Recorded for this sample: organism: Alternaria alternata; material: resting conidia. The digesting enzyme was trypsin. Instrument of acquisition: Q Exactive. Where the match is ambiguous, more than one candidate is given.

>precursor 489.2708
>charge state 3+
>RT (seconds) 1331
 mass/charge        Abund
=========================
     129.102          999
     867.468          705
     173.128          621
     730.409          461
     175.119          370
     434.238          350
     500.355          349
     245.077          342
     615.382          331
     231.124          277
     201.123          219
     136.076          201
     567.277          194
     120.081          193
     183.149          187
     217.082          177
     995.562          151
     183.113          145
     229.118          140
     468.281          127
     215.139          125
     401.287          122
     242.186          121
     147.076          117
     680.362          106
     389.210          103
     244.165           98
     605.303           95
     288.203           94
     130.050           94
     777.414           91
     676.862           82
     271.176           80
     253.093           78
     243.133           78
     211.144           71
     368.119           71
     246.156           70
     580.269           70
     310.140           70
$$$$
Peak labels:
y1 175.119
y2 288.203
y3 401.287
y4 500.355
y5 615.382
y6 730.409
y7 867.468
y7²⁺ 434.238
y8 995.562
y11²⁺ 676.862
b2 229.118
y2-NH3 271.176
a2 201.123
internal-EL-CO 215.139
internal-DE-CO 217.082
internal-LK 242.186
internal-EL 243.133
internal-DE 245.077
internal-HD 253.093
internal-HDD 368.119
Putative IDs:
#1 IDELKHDDVILR (low)
#2 IDELKHDDVLLR (low)
These differ only by I and L, which have the same mass.
Neutral mass: 1464.791 Da